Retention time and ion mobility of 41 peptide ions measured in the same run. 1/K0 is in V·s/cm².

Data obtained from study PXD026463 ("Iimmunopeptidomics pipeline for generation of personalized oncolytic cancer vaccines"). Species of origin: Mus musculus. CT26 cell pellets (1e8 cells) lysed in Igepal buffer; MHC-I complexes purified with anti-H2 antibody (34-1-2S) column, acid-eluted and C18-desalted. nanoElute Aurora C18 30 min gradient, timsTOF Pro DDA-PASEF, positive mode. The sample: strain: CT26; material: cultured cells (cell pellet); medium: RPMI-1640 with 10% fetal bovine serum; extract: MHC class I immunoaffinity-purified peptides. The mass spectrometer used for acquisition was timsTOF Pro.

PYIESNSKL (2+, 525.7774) RT 13.6 min; 1/K0 = 0.891
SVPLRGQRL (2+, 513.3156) RT 10.8 min; 1/K0 = 0.893
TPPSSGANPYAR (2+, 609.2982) RT 10.4 min; 1/K0 = 0.921
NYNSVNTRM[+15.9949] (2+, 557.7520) RT 3.9 min; 1/K0 = 0.874
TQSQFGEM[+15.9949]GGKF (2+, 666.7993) RT 13.5 min; 1/K0 = 0.967
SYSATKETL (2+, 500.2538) RT 11.4 min; 1/K0 = 0.853
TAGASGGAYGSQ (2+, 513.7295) RT 8.2 min; 1/K0 = 0.840
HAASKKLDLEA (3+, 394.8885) RT 8.6 min; 1/K0 = 0.745
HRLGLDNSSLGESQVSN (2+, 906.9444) RT 15.0 min; 1/K0 = 1.133
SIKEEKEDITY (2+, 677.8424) RT 12.2 min; 1/K0 = 1.012
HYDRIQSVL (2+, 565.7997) RT 15.1 min; 1/K0 = 0.924
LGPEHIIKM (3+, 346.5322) RT 16.0 min; 1/K0 = 0.724
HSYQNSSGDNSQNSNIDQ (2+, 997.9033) RT 9.4 min; 1/K0 = 1.145
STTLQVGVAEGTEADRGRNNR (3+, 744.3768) RT 12.3 min; 1/K0 = 1.015
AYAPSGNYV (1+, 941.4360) RT 16.2 min; 1/K0 = 0.888
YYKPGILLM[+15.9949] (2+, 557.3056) RT 20.5 min; 1/K0 = 0.902
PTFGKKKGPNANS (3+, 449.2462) RT 9.2 min; 1/K0 = 0.745
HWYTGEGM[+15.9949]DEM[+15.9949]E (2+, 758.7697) RT 13.6 min; 1/K0 = 1.022
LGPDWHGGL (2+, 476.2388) RT 19.9 min; 1/K0 = 0.834
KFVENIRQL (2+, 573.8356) RT 15.1 min; 1/K0 = 0.943
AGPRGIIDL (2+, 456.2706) RT 20.0 min; 1/K0 = 0.814
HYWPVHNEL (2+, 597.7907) RT 16.4 min; 1/K0 = 0.920
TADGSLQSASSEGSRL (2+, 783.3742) RT 14.1 min; 1/K0 = 1.060
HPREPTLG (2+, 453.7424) RT 3.8 min; 1/K0 = 0.817
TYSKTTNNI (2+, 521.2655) RT 7.9 min; 1/K0 = 0.852
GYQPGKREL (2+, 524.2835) RT 9.1 min; 1/K0 = 0.877
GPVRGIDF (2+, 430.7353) RT 20.6 min; 1/K0 = 0.797
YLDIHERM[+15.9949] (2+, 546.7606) RT 10.3 min; 1/K0 = 0.907
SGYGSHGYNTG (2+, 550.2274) RT 8.4 min; 1/K0 = 0.863
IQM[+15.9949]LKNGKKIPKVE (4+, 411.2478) RT 9.7 min; 1/K0 = 0.741
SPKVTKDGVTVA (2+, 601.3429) RT 11.5 min; 1/K0 = 0.945
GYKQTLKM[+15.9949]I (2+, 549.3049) RT 11.2 min; 1/K0 = 0.885
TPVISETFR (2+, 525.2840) RT 16.8 min; 1/K0 = 0.877
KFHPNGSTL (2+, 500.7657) RT 8.9 min; 1/K0 = 0.845
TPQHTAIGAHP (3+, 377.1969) RT 8.6 min; 1/K0 = 0.780
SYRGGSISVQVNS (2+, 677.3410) RT 14.1 min; 1/K0 = 0.974
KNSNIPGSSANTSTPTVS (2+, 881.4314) RT 12.8 min; 1/K0 = 1.120
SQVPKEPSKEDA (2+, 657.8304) RT 8.9 min; 1/K0 = 0.958
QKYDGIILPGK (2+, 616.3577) RT 15.9 min; 1/K0 = 0.953
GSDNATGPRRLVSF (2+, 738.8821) RT 15.7 min; 1/K0 = 1.025
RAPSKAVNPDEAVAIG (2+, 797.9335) RT 13.7 min; 1/K0 = 1.077